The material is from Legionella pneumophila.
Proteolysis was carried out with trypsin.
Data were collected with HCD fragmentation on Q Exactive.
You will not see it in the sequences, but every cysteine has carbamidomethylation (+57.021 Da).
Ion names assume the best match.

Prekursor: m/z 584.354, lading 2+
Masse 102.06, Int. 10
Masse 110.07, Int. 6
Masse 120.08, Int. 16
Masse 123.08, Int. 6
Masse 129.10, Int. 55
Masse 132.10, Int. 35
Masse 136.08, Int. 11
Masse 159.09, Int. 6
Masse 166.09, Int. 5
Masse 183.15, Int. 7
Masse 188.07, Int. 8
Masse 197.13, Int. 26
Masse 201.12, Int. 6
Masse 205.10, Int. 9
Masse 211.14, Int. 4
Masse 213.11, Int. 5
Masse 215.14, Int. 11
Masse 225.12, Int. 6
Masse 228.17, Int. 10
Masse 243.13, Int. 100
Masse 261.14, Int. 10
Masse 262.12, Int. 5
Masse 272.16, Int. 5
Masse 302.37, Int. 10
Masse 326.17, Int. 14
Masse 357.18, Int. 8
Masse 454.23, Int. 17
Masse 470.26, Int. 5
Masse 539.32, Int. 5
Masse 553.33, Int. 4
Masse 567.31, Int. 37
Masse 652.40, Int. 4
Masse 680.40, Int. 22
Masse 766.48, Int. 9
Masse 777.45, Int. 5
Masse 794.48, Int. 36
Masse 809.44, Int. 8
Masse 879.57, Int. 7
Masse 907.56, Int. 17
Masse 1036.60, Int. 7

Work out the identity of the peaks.
132.10  y1 +L
261.14  y2 +E
228.17  b2 +KV
553.33  b5 +PLD
794.48  b7 +QL
907.56  b8 +I
1036.60  b9 +E
243.13  y2-H2O
211.14  b2-NH3
777.45  b7-NH3
766.48  a7
879.57  a8
326.17  internal PLD
357.18  internal LDQ
454.23  internal PLDQ
470.26  internal LDQL
567.31  internal PLDQL
680.40  internal PLDQLI
102.06  immonium E

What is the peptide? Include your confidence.
KVPLDQLIEL - 0.99

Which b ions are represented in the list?
b2, b5, b7, b8 and b9.